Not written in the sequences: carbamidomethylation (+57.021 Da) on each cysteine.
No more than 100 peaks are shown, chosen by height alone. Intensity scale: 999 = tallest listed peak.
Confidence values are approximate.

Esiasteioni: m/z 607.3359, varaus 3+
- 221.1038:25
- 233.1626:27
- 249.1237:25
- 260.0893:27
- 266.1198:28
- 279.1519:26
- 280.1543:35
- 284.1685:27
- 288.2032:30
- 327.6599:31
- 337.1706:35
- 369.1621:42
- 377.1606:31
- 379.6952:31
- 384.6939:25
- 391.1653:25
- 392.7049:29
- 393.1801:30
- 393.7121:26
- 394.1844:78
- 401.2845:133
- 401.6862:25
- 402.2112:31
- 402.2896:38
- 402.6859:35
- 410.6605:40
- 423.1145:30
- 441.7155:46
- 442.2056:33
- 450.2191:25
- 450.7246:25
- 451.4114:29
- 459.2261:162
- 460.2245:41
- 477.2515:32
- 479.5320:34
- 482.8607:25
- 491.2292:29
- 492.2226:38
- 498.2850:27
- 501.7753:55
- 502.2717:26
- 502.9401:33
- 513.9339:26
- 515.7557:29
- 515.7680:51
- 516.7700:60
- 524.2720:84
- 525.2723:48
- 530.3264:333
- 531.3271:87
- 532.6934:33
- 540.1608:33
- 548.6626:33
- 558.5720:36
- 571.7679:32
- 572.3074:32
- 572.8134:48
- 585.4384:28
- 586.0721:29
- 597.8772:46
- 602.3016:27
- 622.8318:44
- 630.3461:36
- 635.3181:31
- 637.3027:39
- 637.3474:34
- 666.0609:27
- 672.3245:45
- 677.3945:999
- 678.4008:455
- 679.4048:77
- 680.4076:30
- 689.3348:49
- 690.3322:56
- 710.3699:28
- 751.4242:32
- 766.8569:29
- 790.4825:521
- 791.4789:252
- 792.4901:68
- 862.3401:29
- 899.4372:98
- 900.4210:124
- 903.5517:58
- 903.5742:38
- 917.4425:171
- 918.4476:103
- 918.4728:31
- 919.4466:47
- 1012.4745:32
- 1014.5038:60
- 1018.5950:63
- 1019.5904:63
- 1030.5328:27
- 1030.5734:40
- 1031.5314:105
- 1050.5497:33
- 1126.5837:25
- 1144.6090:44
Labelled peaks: 288.2032 (y2) | 401.2845 (y3) | 530.3264 (y4) | 677.3945 (y5) | 790.4825 (y6) | 903.5742 (y7) | 1018.5950 (y8) | 266.1198 (b2) | 394.1844 (b3) | 491.2292 (b4) | 689.3348 (b6) | 917.4425 (b8) | 459.2261 (b8 2+) | 1030.5328 (b9) | 515.7680 (b9 2+) | 572.3074 (b10 2+) | 710.3699 (b12 2+) | 377.1606 (b3-NH3) | 392.7049 (b7-H2O 2+) | 899.4372 (b8-H2O) | 900.4210 (b8-NH3) | 450.2191 (b8-H2O 2+) | 1126.5837 (b10-NH3) | 524.2720 (int(PPTLD)) | 402.2896 (y3 M+1) | 450.7246 (b8-H2O 2+ M+1) | 525.2723 (int(PPTLD) M+1) | 531.3271 (y4 M+1) | 678.4008 (y5 M+1) | 679.4048 (y5 M+2) | 680.4076 (y5 M+3) | 791.4789 (y6 M+1) | 918.4476 (b8 M+1) | 919.4466 (b8 M+2) | 1019.5904 (y8 M+1)
Call: QHQPPTLDLLFELLR [confident]
Elemental formula: C84H134N22O23
Error: -7.3 ppm
From protein: Brefeldin A-inhibited guanine nucleotide-exchange protein 3 (ARFGEF3, Q5TH69)
Taxon: Homo sapiens
Residues whose order the peaks leave open: Q1-H2, P5-T6, L14-R15

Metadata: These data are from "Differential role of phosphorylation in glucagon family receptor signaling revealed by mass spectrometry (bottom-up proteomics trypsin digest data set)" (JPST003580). Organism: Homo sapiens. FreeStyle 293-F lysates; anti-FLAG (or streptavidin) enrichment on AssayMap Bravo; reduction, alkylation, trypsin/Lys-C digest; nanoElute C18 80 min gradient on timsTOF Pro, DDA-PASEF and DIA-PASEF; Mascot search and Skyline quantification. The proteins had been digested by trypsin.